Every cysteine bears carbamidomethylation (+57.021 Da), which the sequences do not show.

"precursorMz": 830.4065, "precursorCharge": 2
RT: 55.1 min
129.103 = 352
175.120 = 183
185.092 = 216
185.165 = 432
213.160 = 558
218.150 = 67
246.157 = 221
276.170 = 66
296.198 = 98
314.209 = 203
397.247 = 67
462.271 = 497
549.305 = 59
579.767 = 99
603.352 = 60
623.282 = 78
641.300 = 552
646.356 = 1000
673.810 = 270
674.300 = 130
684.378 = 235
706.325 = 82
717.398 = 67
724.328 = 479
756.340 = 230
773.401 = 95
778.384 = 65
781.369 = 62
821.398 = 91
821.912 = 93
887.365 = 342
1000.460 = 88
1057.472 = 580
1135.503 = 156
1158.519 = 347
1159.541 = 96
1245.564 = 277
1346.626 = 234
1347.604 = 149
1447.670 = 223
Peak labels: y1+ 175.120, y2+ 246.157, y5+ 641.300, y6+ 756.340, y7+ 887.365, y8+ 1000.460, y9+ 1057.472, y10+ 1158.519, y10++ 579.767, y11+ 1245.564, y11++ 623.282, y12+ 1346.626, y12++ 673.810, y13+ 1447.670, y13++ 724.328, b2+ 213.160, b3+ 314.209, b3-H2O+ 296.198, b4-H2O+ 397.247, a2+ 185.165, prec-H2O++ 821.398
Possible identities:
  VLTTSTGIMDHEEAR | almost certain
Modified residues: none; Formula: C68H114N20O26S; Mass error: +3.0 ppm; Protein match: 40S ribosomal protein S15a (NEMVEDRAFT_v1g159589, A7RJV0); Taxon: Nematostella vectensis; Precursor neutral mass: 1658.798 Da

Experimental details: The biological source of the sample is Nematostella vectensis. Proteins were subjected to digestion with trypsin. Data were collected with HCD fragmentation on Q Exactive.